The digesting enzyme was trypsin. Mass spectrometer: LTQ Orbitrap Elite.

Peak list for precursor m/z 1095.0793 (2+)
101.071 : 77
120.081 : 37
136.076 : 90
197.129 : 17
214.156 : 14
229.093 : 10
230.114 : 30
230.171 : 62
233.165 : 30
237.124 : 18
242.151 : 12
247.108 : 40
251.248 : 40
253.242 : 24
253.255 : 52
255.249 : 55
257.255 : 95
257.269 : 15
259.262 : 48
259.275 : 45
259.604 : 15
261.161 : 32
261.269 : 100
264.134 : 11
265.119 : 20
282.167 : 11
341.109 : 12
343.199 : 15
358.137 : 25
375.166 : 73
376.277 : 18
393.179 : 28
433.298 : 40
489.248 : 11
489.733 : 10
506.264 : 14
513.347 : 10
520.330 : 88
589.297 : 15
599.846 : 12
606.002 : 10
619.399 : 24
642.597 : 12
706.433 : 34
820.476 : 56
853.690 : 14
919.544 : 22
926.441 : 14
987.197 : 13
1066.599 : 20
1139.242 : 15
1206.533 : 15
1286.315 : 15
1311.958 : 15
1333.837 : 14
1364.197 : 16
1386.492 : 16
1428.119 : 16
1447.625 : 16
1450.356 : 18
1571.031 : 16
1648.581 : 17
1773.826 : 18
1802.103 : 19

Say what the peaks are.
Imm-Q 101.071; Imm-F 120.081; Imm-Y 136.076; whole tag 230.171; a2 237.124; b2-H2O 247.108; b2 265.119; int(TQI) 343.199; int(NNE) 358.137; b3-H2O 375.166; y1 376.277; b3 393.179; y2 433.298; int(FINN) 489.248; b4 506.264; y3 520.330; y4 619.399; y5 706.433; y6 820.476; y7 919.544

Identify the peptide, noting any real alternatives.
1) YTQIFINNEFVNSVSGK[+229.1629] - 0.99

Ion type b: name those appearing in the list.
b2, b3 and b4.

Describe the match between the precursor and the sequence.
From the calculated m/z, 1095.0756, an error of +3.3 ppm follows.